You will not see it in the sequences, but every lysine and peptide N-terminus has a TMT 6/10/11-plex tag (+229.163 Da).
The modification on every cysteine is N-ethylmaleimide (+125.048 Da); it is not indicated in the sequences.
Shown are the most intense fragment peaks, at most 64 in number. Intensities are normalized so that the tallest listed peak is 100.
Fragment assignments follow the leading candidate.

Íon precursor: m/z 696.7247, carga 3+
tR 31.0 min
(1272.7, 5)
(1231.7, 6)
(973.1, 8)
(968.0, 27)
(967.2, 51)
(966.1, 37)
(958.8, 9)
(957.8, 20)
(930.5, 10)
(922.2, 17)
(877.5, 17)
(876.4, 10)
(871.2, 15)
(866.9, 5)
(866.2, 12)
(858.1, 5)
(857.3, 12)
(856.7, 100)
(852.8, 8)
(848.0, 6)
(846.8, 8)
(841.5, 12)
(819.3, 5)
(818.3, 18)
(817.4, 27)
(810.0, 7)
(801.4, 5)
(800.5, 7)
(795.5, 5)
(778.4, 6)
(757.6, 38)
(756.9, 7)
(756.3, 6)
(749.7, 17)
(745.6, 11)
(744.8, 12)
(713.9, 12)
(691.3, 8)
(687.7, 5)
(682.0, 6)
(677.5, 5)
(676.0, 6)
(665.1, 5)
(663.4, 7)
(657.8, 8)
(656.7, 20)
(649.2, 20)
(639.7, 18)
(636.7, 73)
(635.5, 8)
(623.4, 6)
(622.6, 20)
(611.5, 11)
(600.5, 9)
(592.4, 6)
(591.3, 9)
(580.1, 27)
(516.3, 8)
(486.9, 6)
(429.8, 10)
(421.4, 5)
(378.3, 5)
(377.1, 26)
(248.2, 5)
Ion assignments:
377.1: y3 +MAR
591.3: y5 +VD
817.4: y7 +PE
930.5: y8 +I
744.8: y11++ +SNK
866.2: y13++ +LE
600.5: b3 +QLE
580.1: b6++ +SNK
636.7: b7++ +I
749.7: b9++ +PE
856.7: b11++ +VD
922.2: b12++ +M
957.8: b13++ +A
635.5: y9-H2O++
676.0: b8-H2O++
378.3: y3 iso1
818.3: y7 iso1
Best match: QLESNKIPEVDMAR
Match confidence: firm
PTMs: only the fixed ones
Elemental formula: C84[13C]8H156N22[15N]2O28S
Bond coverage: 8 of 13
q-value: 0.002
Source protein: Prosaposin (Psap, Q61207)
Protein's organism: Mus musculus
Precursor neutral mass: 2087.152 Da
Order not shown by the fragments: L2-E3, S4-K6, P8-E9, V10-D11

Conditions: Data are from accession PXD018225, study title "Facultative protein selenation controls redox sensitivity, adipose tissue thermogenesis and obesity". Species of origin: Mus musculus. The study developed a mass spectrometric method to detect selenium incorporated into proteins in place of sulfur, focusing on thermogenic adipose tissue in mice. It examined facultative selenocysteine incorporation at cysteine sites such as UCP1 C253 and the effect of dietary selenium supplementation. Digest: trypsin. Spectra from LTQ Orbitrap Velos, fragmentation method CID. The fragment scans are low resolution (about ±0.5 m/z).